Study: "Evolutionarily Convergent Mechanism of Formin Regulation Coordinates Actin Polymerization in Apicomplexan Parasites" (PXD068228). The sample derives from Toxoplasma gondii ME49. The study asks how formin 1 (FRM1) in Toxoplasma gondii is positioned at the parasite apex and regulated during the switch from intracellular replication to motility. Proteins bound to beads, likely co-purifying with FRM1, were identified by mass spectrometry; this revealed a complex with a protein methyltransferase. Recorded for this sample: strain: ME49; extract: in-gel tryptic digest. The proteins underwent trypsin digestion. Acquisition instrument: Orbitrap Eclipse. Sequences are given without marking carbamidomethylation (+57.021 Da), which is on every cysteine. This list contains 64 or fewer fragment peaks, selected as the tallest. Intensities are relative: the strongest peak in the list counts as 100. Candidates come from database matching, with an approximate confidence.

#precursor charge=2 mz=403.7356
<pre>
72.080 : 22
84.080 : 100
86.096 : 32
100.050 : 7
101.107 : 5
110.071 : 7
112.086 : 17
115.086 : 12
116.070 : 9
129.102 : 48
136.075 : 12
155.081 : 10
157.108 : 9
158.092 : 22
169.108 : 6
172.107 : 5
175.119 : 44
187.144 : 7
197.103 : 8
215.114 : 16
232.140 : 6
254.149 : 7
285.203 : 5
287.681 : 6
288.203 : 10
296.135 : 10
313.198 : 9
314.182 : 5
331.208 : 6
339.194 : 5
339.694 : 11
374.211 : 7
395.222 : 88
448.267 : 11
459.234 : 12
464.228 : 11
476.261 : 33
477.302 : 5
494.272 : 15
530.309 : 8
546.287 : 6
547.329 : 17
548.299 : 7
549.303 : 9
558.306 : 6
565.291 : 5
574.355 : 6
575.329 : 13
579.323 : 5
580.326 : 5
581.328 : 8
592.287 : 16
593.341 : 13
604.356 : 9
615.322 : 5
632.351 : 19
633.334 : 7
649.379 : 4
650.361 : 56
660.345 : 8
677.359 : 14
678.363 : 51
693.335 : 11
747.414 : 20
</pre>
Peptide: RGVYVGR
Confidence: 99%
Elemental formula: C35H59N13O9 | Calculated monoisotopic mass: 805.4559 Da | Error: +1.0 ppm | Cleavages seen: 6 of 6 | From protein: Inner membrane complex protein 18 (TGME49_295360, A0A125YNR8) | Observed mass: 805.457 Da
Fragment annotation: prec-NH3^2 at 395.222 | y6 at 650.361 | y1 at 175.119 | b4 at 476.261 | V immonium at 72.080 | y1-NH3 at 158.092 | b6 at 632.351 | R-NH3 immonium at 112.086 | y2-NH3 at 215.114 | y4 at 494.272 | b5 at 575.329 | y5 at 593.341 | b4-NH3 at 459.234 | Y immonium at 136.075 | a4 at 448.267 | a6 at 604.356 | y1-H2O at 157.108 | b3 at 313.198 | b2-NH3 at 197.103 | y6-NH3 at 633.334 | y2 at 232.140 | b5-NH3 at 558.306 | y3 at 331.208 | y3-NH3 at 314.182 | a3 at 285.203 | b6-NH3 at 615.322